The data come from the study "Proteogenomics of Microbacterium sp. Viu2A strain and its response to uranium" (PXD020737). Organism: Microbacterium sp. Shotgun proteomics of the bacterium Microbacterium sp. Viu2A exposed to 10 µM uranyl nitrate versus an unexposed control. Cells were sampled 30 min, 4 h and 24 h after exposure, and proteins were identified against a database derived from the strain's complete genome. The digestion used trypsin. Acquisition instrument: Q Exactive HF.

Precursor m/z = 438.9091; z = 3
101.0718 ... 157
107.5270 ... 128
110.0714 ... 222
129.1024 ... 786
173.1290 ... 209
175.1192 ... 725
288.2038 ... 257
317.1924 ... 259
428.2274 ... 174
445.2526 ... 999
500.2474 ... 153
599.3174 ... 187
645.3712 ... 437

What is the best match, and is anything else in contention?
* GGEKQVASIQAAR, very strong

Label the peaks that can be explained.
Q immonium = 101.0718, y1 = 175.1192, y3 = 317.1924, y4-NH3 = 428.2274, y4 = 445.2526, b5 = 500.2474, b6 = 599.3174, y6 = 645.3712

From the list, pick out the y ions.
y1, y3, y4 and y6.

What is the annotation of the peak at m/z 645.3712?
m/z 645.3712 is assigned as y6, that is, the last 6 residues (SIQAAR), charge 1+.

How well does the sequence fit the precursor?
Calculated m/z: 438.9090; error: +0.2 ppm.